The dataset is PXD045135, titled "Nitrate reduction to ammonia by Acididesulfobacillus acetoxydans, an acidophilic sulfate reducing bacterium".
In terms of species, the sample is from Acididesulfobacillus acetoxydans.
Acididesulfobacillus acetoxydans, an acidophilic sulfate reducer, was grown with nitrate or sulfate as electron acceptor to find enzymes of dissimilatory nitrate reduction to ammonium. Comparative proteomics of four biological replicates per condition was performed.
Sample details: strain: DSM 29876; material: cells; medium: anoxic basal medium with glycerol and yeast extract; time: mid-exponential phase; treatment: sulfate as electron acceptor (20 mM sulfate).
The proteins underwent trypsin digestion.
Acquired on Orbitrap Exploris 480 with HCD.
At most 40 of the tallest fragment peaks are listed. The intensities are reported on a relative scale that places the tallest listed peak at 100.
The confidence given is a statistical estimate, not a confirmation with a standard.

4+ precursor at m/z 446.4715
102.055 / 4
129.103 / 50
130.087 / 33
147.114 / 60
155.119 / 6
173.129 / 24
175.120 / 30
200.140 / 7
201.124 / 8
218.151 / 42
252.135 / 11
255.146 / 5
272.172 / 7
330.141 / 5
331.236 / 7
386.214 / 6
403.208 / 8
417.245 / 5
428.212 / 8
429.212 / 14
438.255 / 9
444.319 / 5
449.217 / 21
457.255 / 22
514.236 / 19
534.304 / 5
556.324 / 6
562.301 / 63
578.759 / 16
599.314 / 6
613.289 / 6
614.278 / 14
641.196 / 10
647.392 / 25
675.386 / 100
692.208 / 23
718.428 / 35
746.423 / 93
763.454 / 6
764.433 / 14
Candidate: FRDGHIEGDEAVANPR
How sure: confident
Modifications: none | Monoisotopic mass: 1781.8445 Da | Share of listed intensity explained: 17% | Backbone bonds with an ion: 9 of 15 | Source protein: ABC transporter (DEACI_0135, A0A8S0W657) | Position in protein: 213-228 | Species: Acididesulfobacillus acetoxydans
Peak assignments: y1 at 175.120; y4 at 457.255; b9(2+) at 514.236; b10(2+) at 578.759; b11(2+) at 614.278; b7(2+) at 428.212; y2 at 272.172; y3 at 386.214; b5 at 613.289; y5 at 556.324; y2-17 at 255.146; Imm-E at 102.055
Probably co-isolated: RYEILAK [z=2] - y1 at 147.114; y2 at 218.151; y3 at 331.236; y4 at 444.319; b3 at 449.217; b4 at 562.301; b5 at 675.386; b6 at 746.423